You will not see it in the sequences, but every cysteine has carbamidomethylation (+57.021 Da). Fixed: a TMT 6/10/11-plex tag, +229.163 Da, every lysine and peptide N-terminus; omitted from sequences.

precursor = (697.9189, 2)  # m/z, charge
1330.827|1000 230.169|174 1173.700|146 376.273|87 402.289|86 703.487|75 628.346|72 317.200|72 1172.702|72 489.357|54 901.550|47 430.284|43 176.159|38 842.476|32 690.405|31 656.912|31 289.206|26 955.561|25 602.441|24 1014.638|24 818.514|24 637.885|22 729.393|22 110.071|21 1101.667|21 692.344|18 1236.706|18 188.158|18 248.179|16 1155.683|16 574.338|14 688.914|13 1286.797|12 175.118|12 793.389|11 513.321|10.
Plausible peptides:
  SIM[Oxidation]DTILK | moderate, 65%
  SLM[Oxidation]DTILK | very weak, 30%
Annotated peaks under the best match:
intact tag	230.169
a1	289.206
b1	317.200
y1	376.273
a2	402.289
b2	430.284
y2	489.357
b3-CH4SO	513.321
y3	602.441
b4-CH4SO	628.346
p-H2O++	688.914
b4	692.344
y4	703.487
b5-CH4SO	729.393
b5	793.389
y5	818.514
b6-CH4SO	842.476
y6-CH4SO	901.550
b7-CH4SO	955.561
y7-CH4SO	1014.638

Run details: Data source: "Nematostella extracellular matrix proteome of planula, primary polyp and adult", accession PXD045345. Taxon: Nematostella vectensis. Experimental condition: material: decellularized mesoglea (extracellular matrix). The enzyme used for digestion was trypsin. The instrument used was Q Exactive.